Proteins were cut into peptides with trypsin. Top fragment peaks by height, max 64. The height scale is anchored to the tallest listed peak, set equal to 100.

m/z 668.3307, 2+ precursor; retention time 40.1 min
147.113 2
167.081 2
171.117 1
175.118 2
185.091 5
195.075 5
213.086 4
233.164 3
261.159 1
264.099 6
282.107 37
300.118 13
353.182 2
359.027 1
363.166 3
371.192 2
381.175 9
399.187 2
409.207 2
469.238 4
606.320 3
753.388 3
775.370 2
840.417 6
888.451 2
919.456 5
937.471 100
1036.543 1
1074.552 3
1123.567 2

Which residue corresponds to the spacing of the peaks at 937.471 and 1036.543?
That is a gap of 99.072, so it matches valine (V) (residue mass 99.068).

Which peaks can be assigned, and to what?
175.118,y1 +R
606.320,y6
753.388,y7 +F
840.417,y8 +S
937.471,y9 +P
469.238,y9²⁺
1036.543,y10 +V
1123.567,y11 +S
213.086,b2 +DP
300.118,b3 +S
399.187,b4 +V
919.456,y9-H2O
195.075,b2-H2O
282.107,b3-H2O
381.175,b4-H2O
185.091,a2
371.192,a4

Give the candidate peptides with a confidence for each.
DPSVPSFSGSSIR
Posterior probability: 0.99

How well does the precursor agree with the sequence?
The deviation from the calculated m/z of 668.3306 is +0.2 ppm.

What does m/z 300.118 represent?
The peak at m/z 300.118 belongs to b3, i.e. the first 3 residues (DPS), charge 1+.

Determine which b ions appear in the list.
b2, b3 and b4.

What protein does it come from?
GBF-interacting protein 1 N-terminal domain-containing protein (Q9LVK1), residues 277 to 289 (shared; other genes: 3).